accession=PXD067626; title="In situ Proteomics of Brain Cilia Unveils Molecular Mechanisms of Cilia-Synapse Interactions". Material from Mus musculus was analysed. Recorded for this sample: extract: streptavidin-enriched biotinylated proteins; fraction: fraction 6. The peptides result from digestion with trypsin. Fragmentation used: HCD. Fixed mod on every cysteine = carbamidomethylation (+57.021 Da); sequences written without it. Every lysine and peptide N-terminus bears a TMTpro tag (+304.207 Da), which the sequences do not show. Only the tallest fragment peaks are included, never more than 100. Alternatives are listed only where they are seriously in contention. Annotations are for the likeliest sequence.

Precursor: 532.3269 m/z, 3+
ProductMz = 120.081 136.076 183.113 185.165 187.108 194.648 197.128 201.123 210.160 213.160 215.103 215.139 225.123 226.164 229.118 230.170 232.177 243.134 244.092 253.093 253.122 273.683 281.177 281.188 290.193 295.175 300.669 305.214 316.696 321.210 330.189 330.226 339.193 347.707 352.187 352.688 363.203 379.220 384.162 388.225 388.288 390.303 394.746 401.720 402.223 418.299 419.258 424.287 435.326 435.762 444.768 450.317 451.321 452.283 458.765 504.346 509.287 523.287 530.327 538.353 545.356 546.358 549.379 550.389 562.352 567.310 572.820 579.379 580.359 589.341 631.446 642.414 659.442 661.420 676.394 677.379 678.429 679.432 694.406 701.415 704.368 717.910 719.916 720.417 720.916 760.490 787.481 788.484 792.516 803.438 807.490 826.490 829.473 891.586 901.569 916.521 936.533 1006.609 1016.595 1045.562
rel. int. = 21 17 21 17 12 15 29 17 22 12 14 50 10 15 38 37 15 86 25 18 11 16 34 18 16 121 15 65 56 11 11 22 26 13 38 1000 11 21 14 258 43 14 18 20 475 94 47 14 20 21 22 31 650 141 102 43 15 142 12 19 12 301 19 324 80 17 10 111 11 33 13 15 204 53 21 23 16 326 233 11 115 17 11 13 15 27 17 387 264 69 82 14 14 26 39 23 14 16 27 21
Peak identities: 451.321 (y1), 226.164 (y1²⁺), 579.379 (y2), 290.193 (y2²⁺), 694.406 (y3), 347.707 (y3²⁺), 807.490 (y4), 936.533 (y5), 589.341 (y7²⁺), 418.299 (b1), 546.358 (b2), 659.442 (b3), 788.484 (b4), 901.569 (b5), 1016.595 (b6), 562.352 (y2-NH3), 676.394 (y3-H2O), 677.379 (y3-NH3), 339.193 (y3-NH3²⁺), 642.414 (b3-NH3), 390.303 (a1), 631.446 (a3), 760.490 (a4), 305.214 (cleaved tag)
Matches:
* LQLEIDQK, very strong, 99%
Chemical formula: C59[13C]14H125N13[15N]4O21 | Bond coverage: 7 of 7 | Organism: Mus musculus | Stretches of unproven order: none